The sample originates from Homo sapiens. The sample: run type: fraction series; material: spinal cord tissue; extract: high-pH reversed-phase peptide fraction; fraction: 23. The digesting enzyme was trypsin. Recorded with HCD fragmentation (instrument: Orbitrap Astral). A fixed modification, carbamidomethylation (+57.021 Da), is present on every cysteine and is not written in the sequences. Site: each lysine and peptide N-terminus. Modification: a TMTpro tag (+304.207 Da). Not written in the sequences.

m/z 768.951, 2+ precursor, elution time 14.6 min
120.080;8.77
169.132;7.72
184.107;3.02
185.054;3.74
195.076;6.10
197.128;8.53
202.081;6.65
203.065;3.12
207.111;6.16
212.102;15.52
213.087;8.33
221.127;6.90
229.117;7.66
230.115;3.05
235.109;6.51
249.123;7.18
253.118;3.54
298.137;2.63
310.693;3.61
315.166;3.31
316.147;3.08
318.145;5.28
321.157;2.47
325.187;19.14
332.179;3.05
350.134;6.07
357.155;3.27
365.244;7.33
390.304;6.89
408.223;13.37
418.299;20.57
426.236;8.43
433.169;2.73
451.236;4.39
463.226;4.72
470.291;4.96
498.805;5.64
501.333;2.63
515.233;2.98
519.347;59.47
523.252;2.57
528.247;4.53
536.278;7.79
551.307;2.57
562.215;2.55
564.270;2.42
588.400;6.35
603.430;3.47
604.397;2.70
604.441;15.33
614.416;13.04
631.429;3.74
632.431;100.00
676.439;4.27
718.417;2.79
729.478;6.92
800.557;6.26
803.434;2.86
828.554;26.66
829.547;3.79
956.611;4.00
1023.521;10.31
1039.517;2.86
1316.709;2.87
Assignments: 418.299 is b1, 519.347 is b2, 632.431 is b3, 729.478 is b4, 828.554 is b5, 956.611 is b6, 229.117 is y2-NH3, 315.166 is y3-H2O, 316.147 is y3-NH3, 564.270 is y5-NH3, 501.333 is b2-H2O, 614.416 is b3-H2O, 390.304 is a1, 604.441 is a3, 800.557 is a5, 169.132 is PV-CO internal, 197.128 is PV internal, 202.081 is SN internal, 207.111 is FS-CO internal, 212.102 is QT-H2O internal, 221.127 is TF-CO internal, 230.115 is QT internal, 235.109 is FS internal, 249.123 is TF internal, 325.187 is PVQ internal, 426.236 is PVQT internal, 120.080 is immonium F
Putative peptide: ITIPVQTFSNL
Match confidence: 99%
Calculated mass: 1535.8884 Da; Explained intensity: 70%; From protein: Glial fibrillary acidic protein (GFAP, P14136); Protein positions: 377-387; Cleavage: one end was not made by the enzyme